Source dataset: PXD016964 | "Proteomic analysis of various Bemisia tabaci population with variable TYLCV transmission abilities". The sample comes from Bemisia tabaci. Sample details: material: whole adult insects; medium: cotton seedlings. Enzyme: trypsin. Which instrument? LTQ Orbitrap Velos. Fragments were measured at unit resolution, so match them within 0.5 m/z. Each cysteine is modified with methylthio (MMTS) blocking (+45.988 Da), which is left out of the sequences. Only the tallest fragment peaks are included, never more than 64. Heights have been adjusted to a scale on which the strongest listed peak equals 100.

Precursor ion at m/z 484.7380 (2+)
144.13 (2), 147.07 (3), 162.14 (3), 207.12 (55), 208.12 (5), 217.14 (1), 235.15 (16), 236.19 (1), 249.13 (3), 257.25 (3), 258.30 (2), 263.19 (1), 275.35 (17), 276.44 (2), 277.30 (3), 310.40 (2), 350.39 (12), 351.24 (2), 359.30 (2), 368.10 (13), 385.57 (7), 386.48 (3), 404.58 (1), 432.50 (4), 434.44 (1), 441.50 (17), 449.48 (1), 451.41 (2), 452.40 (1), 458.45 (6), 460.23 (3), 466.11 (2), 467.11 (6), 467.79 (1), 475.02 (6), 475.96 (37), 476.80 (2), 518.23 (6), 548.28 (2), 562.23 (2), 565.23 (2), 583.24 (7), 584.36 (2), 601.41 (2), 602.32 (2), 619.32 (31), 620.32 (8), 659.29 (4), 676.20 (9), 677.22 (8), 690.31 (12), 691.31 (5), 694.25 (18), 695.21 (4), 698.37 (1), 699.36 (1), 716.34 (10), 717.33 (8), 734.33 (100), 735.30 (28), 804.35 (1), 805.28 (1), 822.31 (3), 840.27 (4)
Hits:
1. SFDTNEKK - 99%
Elemental formula: C41H65N11O16; Calculated mass: 967.4611 Da; Precursor mass error: +0.4 ppm; Explained intensity: 74%; Cleavages seen: 6 of 7; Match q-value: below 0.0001; Protein's organism: Bemisia tabaci; Observed mass: 967.461 Da; Order taken from the database: N5-E6
Peak identities: y1 at 147.07, a2 at 207.12, b2 at 235.15, y2-H2O at 257.25, y2 at 275.35, b3 at 350.39, b3 isotope at 351.24, y6(2+) at 368.10, y7(2+) at 441.50, precursor-H2O(2+) at 475.96, y4 at 518.23, y5-H2O at 601.41, y5 at 619.32, y5 isotope at 620.32, b6-H2O at 676.20, b6 at 694.25, b6 isotope at 695.21, y6-H2O at 716.34, y6 at 734.33, y6 isotope at 735.30, b7 at 822.31